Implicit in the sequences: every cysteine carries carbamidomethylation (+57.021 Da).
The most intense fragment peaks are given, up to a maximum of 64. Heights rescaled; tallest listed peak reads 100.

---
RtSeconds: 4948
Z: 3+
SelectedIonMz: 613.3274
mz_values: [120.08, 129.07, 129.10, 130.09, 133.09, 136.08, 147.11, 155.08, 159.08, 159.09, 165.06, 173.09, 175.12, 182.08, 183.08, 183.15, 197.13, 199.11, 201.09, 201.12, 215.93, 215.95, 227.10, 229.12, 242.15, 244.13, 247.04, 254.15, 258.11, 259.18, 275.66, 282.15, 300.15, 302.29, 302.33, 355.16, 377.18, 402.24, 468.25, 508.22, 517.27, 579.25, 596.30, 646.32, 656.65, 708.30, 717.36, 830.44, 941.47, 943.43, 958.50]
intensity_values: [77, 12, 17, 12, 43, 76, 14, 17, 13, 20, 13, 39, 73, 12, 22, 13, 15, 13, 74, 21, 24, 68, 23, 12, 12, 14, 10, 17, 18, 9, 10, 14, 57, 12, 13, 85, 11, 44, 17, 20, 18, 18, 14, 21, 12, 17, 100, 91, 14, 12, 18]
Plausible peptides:
* EAVIPEQLQIAEDNLR: 99%
Calculated monoisotopic mass: 1836.9581 Da | Precursor mass error: +1.2 ppm | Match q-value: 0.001 | Protein's organism: Mus musculus | Residues whose order the peaks leave open: E1-A2, I4-L8, N14-L15
Annotation: y_1 = 175.12; y_3 = 402.24; y_4 = 517.27; y_5 = 646.32; y_6 = 717.36; y_7 = 830.44; y_8 = 958.50; b_2 = 201.09; b_3 = 300.15; y_8-NH3 = 941.47; b_2-H2O = 183.08; b_3-H2O = 282.15; a_2 = 173.09; internal PE-CO = 199.11; internal PE = 227.10; internal QL = 242.15; internal EQ = 258.11; internal PEQ = 355.16; internal IPEQ = 468.25

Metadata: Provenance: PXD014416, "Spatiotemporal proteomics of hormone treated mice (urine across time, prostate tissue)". Organism of origin: Mus musculus. Recorded for this sample: material: prostate; treatment: untreated; time: 8 weeks. Proteins were digested with trypsin. The instrument in this experiment was Q Exactive; ions were fragmented by HCD.